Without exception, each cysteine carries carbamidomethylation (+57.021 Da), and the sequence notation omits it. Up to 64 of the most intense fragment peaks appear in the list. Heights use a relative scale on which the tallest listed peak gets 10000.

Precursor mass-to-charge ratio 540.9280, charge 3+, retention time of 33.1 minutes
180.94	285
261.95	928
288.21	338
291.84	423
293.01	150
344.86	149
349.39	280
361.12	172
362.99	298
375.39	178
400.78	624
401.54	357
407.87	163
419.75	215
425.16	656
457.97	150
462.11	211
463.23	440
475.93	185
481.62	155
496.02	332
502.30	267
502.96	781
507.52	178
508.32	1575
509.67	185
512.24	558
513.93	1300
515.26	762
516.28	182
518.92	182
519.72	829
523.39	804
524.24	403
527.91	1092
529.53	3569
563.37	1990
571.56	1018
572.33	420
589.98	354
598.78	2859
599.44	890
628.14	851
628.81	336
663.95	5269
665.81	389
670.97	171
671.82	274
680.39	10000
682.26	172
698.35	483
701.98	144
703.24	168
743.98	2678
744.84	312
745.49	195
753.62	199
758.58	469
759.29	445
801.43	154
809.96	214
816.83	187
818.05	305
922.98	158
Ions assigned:
- y2, 288.21
- y4, 512.24
- y5, 698.35
- y7^2, 463.23
- y8^2, 527.91
- y9^2, 563.37
- y10^2, 598.78
- y11^2, 680.39
- b2, 261.95
- b3, 425.16
- b4, 496.02
Rank 1: NM(ox)YAAENIWHSIR (confident, 99%)
Elemental formula: C71H105N21O21S
Theoretical neutral mass: 1619.7515 Da
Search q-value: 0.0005
Source protein: Aldehyde-alcohol dehydrogenase (C8U37_1337, A0A2T5I843)
Protein positions: 81-93

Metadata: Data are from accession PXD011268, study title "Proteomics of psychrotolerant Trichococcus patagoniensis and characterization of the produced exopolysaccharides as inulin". The sample originates from Trichococcus patagoniensis. Recorded for this sample: strain: DSM 18806T; material: cells; treatment: growth at 30 °C; extract: French press lysate, in-gel tryptic digest; fraction: gel slice a. Cleaved with trypsin. Fragmentation was carried out by CID, with LTQ Orbitrap as the instrument. Low-resolution MS/MS; allow 0.5 m/z on fragment masses.